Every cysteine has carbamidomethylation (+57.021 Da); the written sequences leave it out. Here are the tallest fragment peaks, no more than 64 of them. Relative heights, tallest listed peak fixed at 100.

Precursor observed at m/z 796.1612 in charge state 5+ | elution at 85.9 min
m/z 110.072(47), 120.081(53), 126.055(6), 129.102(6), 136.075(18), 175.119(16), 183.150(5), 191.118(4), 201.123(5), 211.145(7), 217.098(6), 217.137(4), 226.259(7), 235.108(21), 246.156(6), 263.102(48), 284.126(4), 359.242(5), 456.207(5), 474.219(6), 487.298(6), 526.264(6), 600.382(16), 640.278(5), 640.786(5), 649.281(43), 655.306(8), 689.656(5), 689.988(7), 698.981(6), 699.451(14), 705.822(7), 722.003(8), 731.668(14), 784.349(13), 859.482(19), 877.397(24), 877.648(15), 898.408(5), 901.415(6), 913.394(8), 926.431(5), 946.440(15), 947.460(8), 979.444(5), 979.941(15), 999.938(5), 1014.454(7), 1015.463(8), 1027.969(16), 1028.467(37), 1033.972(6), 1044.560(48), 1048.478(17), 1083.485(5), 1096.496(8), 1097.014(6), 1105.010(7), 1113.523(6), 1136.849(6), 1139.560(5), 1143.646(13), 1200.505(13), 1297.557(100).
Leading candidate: FDLPPPYILHTDCPHYWNYHLPGETEEEYSTR
Est. probability: 90%
Other possibilities: none in contention
PTMs: only the fixed ones
Elemental formula: C183H250N44O55S
Error: -3.6 ppm
Bond coverage: 10 of 31
Neutral mass: 3975.770 Da
Stretches of unproven order: F1-D2, L3-H20, G23-E24, Y29-T31
Annotation:
110.07  immonium H
120.08  immonium F
136.08  immonium Y
175.12  y1
183.15  int(LP-CO)
211.15  int(LP)
235.11  a2
263.10  b2
284.13  int(PGE)
526.26  y4
640.28  y11-H2O^2
649.28  y11^2
655.31  y5
705.82  y12^2
784.35  y6
913.39  y7
926.43  b22^3
1014.45  y8
1015.46  y8 iso1
1200.51  y10
1297.56  y11

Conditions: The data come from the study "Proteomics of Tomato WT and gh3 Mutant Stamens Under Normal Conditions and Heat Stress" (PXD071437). Taxon: Solanum lycopersicum. Conditions of this sample: strain: Micro-Tom; material: stamens from 10 mm floral buds. Digested with trypsin. Instrument = Q Exactive.